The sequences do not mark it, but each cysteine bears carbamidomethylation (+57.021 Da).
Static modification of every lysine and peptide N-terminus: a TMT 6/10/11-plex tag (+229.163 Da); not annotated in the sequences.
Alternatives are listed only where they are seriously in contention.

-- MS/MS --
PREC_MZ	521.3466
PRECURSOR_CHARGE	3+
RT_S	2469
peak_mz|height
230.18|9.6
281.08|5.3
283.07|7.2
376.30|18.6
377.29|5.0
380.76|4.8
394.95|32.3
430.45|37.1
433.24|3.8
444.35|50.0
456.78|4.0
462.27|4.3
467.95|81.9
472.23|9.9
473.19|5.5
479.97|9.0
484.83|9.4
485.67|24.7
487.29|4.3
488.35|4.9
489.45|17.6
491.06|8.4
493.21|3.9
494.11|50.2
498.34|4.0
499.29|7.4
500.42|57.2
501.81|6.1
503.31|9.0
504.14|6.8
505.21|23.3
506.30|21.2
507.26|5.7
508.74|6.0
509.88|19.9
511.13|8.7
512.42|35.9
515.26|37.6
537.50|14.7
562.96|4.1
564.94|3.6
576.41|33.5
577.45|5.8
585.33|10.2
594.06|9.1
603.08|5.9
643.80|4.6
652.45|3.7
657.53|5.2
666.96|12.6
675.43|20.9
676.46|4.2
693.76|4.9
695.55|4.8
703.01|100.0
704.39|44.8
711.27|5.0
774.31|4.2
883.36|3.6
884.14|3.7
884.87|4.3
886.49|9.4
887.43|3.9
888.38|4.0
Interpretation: KSNVVSLK [98%]
Modified residues: only the fixed ones
Theoretical neutral mass: 1561.0172 Da
Share of listed intensity explained: 28%
Bonds covered: 6 of 7
Source protein: Nucleolar complex protein 3 homolog (NOC3L, Q8WTT2)
Residues: 326-333
Measured neutral mass: 1561.018 Da
Residues whose order the peaks leave open: S2-N3
Fragment annotation:
376.30 → y1
377.29 → y1 M+1
394.95 → b3 2+
444.35 → b4 2+
484.83 → b5-H2O 2+
488.35 → y7 2+
489.45 → y2
494.11 → b5 2+
537.50 → b6 2+
576.41 → y3
577.45 → y3 M+1
594.06 → b7 2+
675.43 → y4
676.46 → y4 M+1

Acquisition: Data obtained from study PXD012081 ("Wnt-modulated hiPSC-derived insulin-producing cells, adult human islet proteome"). organism=Homo sapiens. Conditions of this sample: run type: fraction series; material: hiPSC-derived pancreatic endocrine cells and adult pancreatic islets (mixed in TMT pool); extract: basic pH reversed-phase peptide fraction. The enzyme used for digestion was trypsin. Instrument: Orbitrap Fusion (fragmentation by CID). Fragment masses are of low resolution, good to about 0.5 m/z.